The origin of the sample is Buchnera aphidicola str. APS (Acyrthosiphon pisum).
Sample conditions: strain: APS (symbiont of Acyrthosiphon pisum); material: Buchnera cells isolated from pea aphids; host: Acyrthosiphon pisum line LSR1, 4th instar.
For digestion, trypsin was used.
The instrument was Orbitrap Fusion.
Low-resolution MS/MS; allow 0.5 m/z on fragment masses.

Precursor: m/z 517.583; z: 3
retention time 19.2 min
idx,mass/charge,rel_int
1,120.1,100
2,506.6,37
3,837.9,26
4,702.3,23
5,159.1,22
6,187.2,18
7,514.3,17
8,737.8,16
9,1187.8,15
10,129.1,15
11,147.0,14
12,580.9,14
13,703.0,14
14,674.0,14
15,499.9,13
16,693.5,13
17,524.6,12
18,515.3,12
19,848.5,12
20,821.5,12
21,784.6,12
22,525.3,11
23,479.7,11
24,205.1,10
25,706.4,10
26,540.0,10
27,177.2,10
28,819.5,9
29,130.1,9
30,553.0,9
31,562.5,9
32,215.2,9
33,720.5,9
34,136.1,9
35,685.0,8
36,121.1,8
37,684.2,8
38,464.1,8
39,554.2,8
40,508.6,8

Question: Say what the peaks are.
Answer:
y(1) 147.0
y(6) 720.5
y(7) 821.5
y(8)++ 479.7
y(10)++ 580.9
y(12)++ 674.0
b(2) 205.1
y(1)-H2O 129.1
b(2)-H2O 187.2
a(2) 177.2
y(13)++ or y(6)-H2O 702.3
imm(F) 120.1

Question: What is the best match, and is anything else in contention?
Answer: FGSVSDHTTEETLK
Estimated probability: 0.99

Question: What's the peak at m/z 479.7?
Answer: The ion at m/z 479.7 is y(8)++, corresponding to the last 8 residues (HTTEETLK), charge 2+.

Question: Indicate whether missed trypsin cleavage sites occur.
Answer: None were missed.